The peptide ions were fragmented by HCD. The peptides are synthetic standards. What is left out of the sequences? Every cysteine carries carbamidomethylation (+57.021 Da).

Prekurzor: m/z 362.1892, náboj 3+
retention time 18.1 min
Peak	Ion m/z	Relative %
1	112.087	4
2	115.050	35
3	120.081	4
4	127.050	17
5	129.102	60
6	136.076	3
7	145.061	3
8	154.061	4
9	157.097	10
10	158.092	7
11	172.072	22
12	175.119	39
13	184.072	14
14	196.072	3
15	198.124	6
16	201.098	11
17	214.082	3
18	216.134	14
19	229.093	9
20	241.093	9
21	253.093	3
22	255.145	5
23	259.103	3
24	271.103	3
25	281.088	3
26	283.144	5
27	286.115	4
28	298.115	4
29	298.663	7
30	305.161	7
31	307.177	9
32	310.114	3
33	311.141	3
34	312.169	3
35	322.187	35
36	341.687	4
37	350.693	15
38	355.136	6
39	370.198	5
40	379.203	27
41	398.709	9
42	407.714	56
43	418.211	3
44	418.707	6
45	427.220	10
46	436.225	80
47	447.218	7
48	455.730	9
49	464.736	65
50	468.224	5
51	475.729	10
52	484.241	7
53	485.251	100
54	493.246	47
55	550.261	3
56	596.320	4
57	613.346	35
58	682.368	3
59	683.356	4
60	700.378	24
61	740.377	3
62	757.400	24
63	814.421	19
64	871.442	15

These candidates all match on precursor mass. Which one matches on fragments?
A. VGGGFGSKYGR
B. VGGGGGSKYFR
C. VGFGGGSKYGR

Option: B; peptide: VGGGGGSKYFR. Ion types: b and y; matched: 11 for A, 16 for B and 7 for C.

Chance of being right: 0.99
Fragment annotation:
112.09	Imm-R-17
115.05	internal-GG
120.08	Imm-F
127.05	internal-GS-18
129.10	a2
136.08	Imm-Y
145.06	internal-GS
157.10	b2
158.09	y1-17
172.07	internal-GGG
175.12	y1
198.12	internal-SK-18
216.13	internal-SK
229.09	internal-GGGG
259.10	internal-GGGS
283.14	internal-YF-28
298.66	y4-17^2
305.16	y2-17
307.18	y4^2
311.14	internal-YF
322.19	y2
341.69	y5-18^2
350.69	y5^2
370.20	y6-18^2
379.20	y6^2
398.71	y7-18^2
407.71	y7^2
427.22	y8-18^2
436.23	y8^2
464.74	y9^2
468.22	y3-17
484.24	y10-18^2
485.25	y3
493.25	y10^2
596.32	y4-17
613.35	y4
682.37	y5-18
683.36	y5-17
700.38	y5
740.38	y6-17
757.40	y6
814.42	y7
871.44	y8